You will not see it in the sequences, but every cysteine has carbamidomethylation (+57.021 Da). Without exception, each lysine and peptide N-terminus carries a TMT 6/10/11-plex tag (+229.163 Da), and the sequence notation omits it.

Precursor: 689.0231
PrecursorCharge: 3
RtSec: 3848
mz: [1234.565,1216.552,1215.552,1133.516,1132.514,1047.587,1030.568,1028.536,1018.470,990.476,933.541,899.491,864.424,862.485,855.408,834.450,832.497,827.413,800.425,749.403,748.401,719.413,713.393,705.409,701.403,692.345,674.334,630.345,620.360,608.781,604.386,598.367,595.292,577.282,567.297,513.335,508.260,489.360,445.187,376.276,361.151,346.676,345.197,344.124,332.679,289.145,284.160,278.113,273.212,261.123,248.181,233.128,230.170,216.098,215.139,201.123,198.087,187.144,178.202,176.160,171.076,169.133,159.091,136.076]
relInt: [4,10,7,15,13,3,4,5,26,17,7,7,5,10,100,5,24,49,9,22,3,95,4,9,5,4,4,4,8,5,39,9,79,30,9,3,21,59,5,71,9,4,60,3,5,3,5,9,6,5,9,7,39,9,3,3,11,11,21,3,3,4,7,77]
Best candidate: N(deam)YSPYYNTIDDLK
Estimated confidence: 0.99
PTMs: deamidation on N1; Matched intensity: 82%; Bond coverage: 12 of 12; Protein match: Keratin, type I cytoskeletal 9 (KRT9, P35527); Position in protein: 200-212; Stretches of unproven order: none
What each peak is: 136.076 -> immonium Y, 187.144 -> int(TI-CO), 198.087 -> int(NT-H2O), 215.139 -> int(TI), 216.098 -> int(NT), 230.170 -> tag ion, 233.128 -> int(PY-CO), 261.123 -> int(PY), 278.113 -> int(YN), 345.197 -> b1, 376.276 -> y1, 489.360 -> y2, 508.260 -> b2, 567.297 -> a3, 577.282 -> b3-H2O, 595.292 -> b3, 604.386 -> y3, 674.334 -> b4-H2O, 692.345 -> b4, 701.403 -> y4-H2O, 719.413 -> y4, 827.413 -> a5, 832.497 -> y5, 855.408 -> b5, 933.541 -> y6, 990.476 -> a6, 1018.470 -> b6, 1030.568 -> y7-NH3, 1047.587 -> y7, 1132.514 -> b7, 1133.516 -> b7 M+1, 1215.552 -> b8-H2O, 1216.552 -> b8-H2O M+1

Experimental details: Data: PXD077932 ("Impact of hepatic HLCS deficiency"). Organism of origin: Mus musculus. Conditions of this sample: run type: fraction series; material: liver; genotype: Hlcs floxed; time: 24 h fasted; tmt mix: eGFP-injected control and iCre-injected Hlcs liver knockout; fraction: 14. The sample was digested using trypsin. The instrument in this experiment was Orbitrap Fusion Lumos; ions were fragmented by HCD.